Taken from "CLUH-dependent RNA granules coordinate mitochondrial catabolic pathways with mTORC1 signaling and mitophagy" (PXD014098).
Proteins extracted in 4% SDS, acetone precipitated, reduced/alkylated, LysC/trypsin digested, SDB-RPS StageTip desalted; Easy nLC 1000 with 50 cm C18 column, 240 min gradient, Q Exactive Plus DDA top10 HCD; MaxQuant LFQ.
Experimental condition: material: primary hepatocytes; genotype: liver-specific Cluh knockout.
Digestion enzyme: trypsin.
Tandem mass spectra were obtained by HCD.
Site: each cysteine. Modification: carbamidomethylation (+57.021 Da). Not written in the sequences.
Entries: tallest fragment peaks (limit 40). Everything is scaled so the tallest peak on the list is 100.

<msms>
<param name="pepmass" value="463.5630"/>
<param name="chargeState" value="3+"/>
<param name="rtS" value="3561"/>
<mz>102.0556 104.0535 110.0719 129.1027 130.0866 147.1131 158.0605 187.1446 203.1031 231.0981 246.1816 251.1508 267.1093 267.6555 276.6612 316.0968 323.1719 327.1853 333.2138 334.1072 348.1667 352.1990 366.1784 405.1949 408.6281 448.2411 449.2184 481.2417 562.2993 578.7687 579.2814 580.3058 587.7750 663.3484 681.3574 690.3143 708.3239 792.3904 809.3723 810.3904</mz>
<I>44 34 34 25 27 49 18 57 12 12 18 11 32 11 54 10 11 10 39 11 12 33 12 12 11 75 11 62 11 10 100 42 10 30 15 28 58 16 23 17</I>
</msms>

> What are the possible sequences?
TIHEVTEMDSVK
Estimated confidence: 0.99

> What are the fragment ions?
y1 147.1131
y2 246.1816
y3 333.2138
y4 448.2411
y5 579.2814
y6 708.3239
y7 809.3723
y10++ 587.7750
b3 352.1990
b4 481.2417
b5 580.3058
b6 681.3574
y1-H2O 129.1027
y1-NH3 130.0866
y6-H2O 690.3143
y10-H2O++ 578.7687
b5-H2O 562.2993
b6-H2O 663.3484
b7-H2O 792.3904
a2 187.1446
int. TE-CO 203.1031
int. TE 231.0981
int. IH 251.1508
int. HE 267.1093
int. MDS-H2O 316.0968
int. MDS 334.1072
int. HEV-H2O 348.1667
int. HEV 366.1784
imm. E 102.0556
imm. M 104.0535
imm. H 110.0719

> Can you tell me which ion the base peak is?
It is y5 at m/z 579.2814: the last 5 residues (MDSVK), charge 1+.